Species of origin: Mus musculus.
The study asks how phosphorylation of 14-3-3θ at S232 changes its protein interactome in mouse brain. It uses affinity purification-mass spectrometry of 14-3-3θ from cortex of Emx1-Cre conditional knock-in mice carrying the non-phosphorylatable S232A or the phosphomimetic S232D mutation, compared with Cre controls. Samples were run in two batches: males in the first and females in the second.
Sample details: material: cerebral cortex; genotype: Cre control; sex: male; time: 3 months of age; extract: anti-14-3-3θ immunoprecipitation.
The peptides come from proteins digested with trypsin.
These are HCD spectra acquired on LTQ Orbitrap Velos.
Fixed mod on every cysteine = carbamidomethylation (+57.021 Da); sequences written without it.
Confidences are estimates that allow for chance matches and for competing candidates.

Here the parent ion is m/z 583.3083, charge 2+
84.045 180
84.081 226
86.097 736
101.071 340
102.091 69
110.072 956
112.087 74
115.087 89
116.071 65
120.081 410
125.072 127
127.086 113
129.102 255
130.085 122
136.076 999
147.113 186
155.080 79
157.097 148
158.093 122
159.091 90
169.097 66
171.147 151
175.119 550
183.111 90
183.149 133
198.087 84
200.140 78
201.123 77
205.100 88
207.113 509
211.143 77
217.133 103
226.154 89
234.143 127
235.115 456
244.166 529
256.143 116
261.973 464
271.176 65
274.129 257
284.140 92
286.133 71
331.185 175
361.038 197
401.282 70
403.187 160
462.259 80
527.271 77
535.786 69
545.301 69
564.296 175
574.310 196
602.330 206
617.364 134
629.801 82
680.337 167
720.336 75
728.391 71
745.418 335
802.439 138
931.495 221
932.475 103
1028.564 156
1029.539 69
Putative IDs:
#1 HPWQSELLR, probability 99%
Modifications: none; Chemical formula: C53H80N16O14; Mass error: -1.7 ppm; Bonds covered: 6 of 8; Taxon: Mus musculus
Fragment matches:
| m/z | ion |
|---|---|
| 84.045 | imm E-H2O |
| 86.097 | imm L/I |
| 101.071 | imm Q |
| 110.072 | imm H |
| 112.087 | imm R-NH3 |
| 158.093 | y_1-NH3 |
| 159.091 | imm W |
| 175.119 | y_1 |
| 235.115 | b_2 |
| 271.176 | y_2-NH3 |
| 401.282 | y_3 |
| 403.187 | b_3-H2O |
| 574.310 | p-H2O++ |
| 617.364 | y_5 |
| 728.391 | y_6-NH3 |
| 745.418 | y_6 |
| 931.495 | y_7 |
| 1028.564 | y_8 |